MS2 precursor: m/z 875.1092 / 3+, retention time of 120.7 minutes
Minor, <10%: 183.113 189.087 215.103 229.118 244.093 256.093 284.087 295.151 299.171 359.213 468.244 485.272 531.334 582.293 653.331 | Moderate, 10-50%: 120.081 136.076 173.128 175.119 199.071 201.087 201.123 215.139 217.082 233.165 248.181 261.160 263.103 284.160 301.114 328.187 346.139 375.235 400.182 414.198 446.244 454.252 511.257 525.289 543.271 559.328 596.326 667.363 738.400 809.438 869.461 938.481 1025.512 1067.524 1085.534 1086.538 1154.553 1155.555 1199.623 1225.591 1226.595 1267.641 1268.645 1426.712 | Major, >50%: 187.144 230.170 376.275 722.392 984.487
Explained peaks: 175.119: y1, 454.252: y4, 525.289: y5, 596.326: y6, 667.363: y7, 738.400: y8, 809.438: y9, 938.481: y10, 1025.512: y11, 1154.553: y12, 1225.591: y13, 359.213: b1, 446.244: b2, 559.328: b3, 722.392: b4, 869.461: b5, 984.487: b6, 1085.534: b7, 295.151: y2-NH3, 1067.524: b7-H2O, 1267.641: b9-H2O, 531.334: a3, 173.128: int SL-CO, 183.113: int SL-H2O, 187.144: int TI-CO, 189.087: int DT-CO, 199.071: int DT-H2O, 201.087: int AE, 201.123: int SL, 215.139: int TI, 217.082: int DT, 263.103: int FD, 511.257: int SLYF, 120.081: Imm-F, 136.076: Imm-Y, 230.170: cleaved tag, 1086.538: b7 13C, 1155.555: y12 13C, 1226.595: y13 13C, 1268.645: b9-H2O 13C
Rank 1: [TMT6plex]-ESLYFDTISLAESEAAAAAAAHR
Match probability: 0.99
PTMs: a TMT 6/10/11-plex tag on the N-terminus; Formula: C112[13C]4H180N29[15N]O39; Theoretical neutral mass: 2622.3129 Da; Share of listed intensity explained: 77%; Bonds covered: 18 of 22; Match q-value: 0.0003; Order not shown by the fragments: I8-L10, A20-H22

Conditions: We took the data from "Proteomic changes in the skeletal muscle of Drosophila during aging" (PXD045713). The sample comes from Drosophila melanogaster. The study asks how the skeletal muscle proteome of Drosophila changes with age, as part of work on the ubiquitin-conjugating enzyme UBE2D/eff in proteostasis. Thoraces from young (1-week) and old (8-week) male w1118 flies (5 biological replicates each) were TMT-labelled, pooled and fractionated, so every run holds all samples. Conditions of this sample: run type: fraction series; strain: w1118; material: thorax (skeletal muscle), male; mixed conditions: age 1 week and 8 weeks; fraction: 13. Proteins were cut into peptides with trypsin. The fragmentation method was HCD, and the measurements were made on Orbitrap Fusion.